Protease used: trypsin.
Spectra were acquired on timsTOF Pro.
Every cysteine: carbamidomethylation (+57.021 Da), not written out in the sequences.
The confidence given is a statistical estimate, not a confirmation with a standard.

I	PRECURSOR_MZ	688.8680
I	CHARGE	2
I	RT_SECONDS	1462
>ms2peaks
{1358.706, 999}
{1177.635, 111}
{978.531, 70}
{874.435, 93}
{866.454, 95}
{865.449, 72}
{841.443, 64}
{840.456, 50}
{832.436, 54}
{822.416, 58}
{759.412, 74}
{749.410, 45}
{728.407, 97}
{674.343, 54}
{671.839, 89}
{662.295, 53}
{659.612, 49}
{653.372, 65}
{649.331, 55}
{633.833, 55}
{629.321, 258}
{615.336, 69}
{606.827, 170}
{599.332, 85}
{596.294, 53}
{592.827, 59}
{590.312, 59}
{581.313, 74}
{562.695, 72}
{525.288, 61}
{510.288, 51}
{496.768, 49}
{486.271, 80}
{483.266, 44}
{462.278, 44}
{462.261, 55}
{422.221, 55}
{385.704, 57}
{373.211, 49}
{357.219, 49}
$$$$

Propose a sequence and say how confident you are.
QAQALHVRPDLE 99%

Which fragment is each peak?
629.32 -> y5, 865.45 -> y7, 978.53 -> y8, 525.29 -> y9^2, 1177.64 -> y10, 649.33 -> b6, 615.34 -> b11^2, 606.83 -> b11-NH3^2

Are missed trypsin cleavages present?
Missed sites: 0.

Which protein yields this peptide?
Porphobilinogen deaminase (hemC, B8GXG1), residues 144 to 155.

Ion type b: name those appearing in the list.
b6 and b11.

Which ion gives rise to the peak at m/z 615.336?
At m/z 615.336 the ion is b11^2, which denotes the first 11 residues (QAQALHVRPDL), charge 2+.